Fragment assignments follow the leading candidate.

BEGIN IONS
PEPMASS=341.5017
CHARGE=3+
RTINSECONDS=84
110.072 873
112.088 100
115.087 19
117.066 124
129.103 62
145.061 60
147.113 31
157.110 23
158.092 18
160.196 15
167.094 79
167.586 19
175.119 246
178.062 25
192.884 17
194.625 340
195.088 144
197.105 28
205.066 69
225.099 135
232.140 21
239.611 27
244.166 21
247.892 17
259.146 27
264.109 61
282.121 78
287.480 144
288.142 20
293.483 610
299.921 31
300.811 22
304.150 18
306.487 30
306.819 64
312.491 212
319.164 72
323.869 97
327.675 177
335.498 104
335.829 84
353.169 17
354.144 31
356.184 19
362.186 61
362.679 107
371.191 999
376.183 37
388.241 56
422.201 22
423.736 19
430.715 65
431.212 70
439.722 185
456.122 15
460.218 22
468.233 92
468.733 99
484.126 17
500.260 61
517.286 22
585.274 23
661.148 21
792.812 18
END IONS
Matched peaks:
y_1 +R 175.119
y_3 +GR 388.241
y_3 2+ 194.625
y_4 +E 517.286
y_4 2+ 259.146
y_5 2+ +H 327.675
y_6 2+ +S 371.191
y_7 2+ +H 439.722
y_7 3+ 293.483
y_8 2+ +G 468.233
y_8 3+ 312.491
b_2 +SG 145.061
b_3 +H 282.121
y_1-H2O 157.110
y_1-NH3 158.092
y_4-NH3 500.260
y_5-NH3 2+ 319.164
y_6-H2O 2+ 362.186
y_6-NH3 2+ 362.679
y_7-H2O 2+ 430.715
y_7-NH3 2+ 431.212
b_3-H2O 264.109
a_2 117.066
precursor-H2O 3+ 335.498
precursor-NH3 3+ 335.829
int. GH-CO 167.094
int. GH 195.088
int. HS-CO 197.105
int. HS 225.099
int. SHE 354.144
imm. H 110.072
imm. R-NH3 112.088
y_8 2+ isotope 468.733
Best hit: SGHSHEGRR, probability 99%
Modified residues: none; Calculated monoisotopic mass: 1021.4802 Da; Mass error: +3.0 ppm; Intensity explained: 84%; Bond coverage: 7 of 8; Source protein: Nipped-B-like protein (NIPBL, Q6KC79); Position in protein: 1131-1139; Observed mass: 1021.483 Da; Order not fixed by the main ion series: G7-R8

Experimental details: The analysed material came from Homo sapiens. Sample conditions: material: cell line; strain: TOV112D. The enzyme used for digestion was trypsin. Fragmented using HCD.